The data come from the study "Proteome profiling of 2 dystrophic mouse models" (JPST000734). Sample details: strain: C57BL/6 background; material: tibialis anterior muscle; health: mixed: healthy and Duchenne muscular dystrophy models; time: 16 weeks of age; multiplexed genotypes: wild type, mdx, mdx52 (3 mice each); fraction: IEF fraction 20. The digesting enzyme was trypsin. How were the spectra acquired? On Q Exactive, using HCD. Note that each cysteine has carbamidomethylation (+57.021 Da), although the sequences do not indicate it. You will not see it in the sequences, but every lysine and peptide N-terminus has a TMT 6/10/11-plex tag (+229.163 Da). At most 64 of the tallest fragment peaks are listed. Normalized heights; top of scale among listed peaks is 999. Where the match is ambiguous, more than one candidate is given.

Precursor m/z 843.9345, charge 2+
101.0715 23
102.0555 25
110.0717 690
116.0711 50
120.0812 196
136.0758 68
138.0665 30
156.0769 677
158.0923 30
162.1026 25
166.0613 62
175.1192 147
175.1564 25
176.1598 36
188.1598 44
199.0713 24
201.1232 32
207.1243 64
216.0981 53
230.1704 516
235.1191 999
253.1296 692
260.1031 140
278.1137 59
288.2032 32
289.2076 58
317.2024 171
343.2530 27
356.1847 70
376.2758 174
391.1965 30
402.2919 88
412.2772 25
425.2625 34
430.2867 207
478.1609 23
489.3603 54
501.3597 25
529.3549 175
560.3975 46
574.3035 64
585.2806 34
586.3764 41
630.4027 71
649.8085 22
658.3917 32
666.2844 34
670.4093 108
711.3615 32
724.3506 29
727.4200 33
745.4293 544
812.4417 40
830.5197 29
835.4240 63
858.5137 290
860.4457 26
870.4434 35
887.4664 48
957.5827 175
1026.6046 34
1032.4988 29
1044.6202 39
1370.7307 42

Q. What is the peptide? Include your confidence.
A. SIVTDLVSQM[Oxidation]DPH (prob. 99%)

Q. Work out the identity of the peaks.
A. 101.0715 = imm(Q); 110.0717 = imm(H); 138.0665 = y1-H2O; 156.0769 = y1; 201.1232 = VT internal; 216.0981 = SQ internal; 230.1704 = tag ion; 235.1191 = y2-H2O; 253.1296 = y2; 289.2076 = a1; 317.2024 = b1; 402.2919 = a2; 412.2772 = b2-H2O; 430.2867 = b2; 478.1609 = SQM[Oxidation]D internal; 501.3597 = a3; 529.3549 = b3; 630.4027 = b4; 666.2844 = y6-CH4SO; 727.4200 = b5-H2O; 745.4293 = b5; 830.5197 = a6; 835.4240 = prec-NH3++; 858.5137 = b6; 957.5827 = b7; 1026.6046 = b8-H2O; 1044.6202 = b8; 1370.7307 = b11-CH4SO